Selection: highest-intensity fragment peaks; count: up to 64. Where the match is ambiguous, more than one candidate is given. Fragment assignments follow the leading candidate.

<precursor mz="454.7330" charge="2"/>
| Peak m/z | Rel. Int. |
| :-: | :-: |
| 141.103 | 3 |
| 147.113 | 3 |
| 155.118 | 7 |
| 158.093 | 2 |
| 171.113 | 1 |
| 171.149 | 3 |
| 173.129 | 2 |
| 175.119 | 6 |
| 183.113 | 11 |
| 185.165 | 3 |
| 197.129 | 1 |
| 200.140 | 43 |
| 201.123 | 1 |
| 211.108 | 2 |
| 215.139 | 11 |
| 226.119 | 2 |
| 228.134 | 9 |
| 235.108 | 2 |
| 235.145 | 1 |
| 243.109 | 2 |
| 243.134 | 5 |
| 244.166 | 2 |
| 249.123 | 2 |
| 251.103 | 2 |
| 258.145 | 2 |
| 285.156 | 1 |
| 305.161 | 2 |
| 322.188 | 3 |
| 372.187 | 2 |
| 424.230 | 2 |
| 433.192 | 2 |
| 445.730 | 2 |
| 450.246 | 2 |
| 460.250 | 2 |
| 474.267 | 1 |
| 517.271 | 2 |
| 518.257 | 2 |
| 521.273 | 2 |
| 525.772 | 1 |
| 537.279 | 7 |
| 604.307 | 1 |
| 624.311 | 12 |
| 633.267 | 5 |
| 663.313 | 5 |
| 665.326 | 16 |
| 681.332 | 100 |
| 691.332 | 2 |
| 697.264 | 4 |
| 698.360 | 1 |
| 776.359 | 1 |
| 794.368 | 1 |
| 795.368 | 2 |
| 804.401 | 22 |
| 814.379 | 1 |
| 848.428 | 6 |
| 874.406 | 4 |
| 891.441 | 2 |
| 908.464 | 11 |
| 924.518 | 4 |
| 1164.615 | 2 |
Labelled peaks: 158.093 = y1-NH3 | 171.113 = internal LG | 175.119 = y1 | 200.140 = a2 | 211.108 = b2-NH3 | 228.134 = b2 | 258.145 = internal LGS | 285.156 = b3 | 305.161 = y2-NH3 | 322.188 = y2 | 372.187 = b4 | 445.730 = parent-H2O(2+) | 450.246 = y3 | 537.279 = y4 | 624.311 = y5 | 681.332 = y6 | 908.464 = parent
First choice: NLGSSQFR
Certainty: 99%
Modifications: none; Precursor mass error: +0.3 ppm; Protein: Pseudouridylate synthase 1 homolog (Pus1, Q9WU56); Residues: 99-106; Protein's organism: Mus musculus; Stretches of unproven order: N1-L2

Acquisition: The sample was prepared from Mus musculus. Sample conditions: material: RNA pull-down eluate from differentiated neuronal cell lysate; extract: desthiobiotinylated RNA affinity purification. Enzyme: trypsin. Spectra were acquired on Q Exactive HF. These are deconvoluted peaks, so an ion of higher charge, the precursor included, can appear at its 1+ m/z.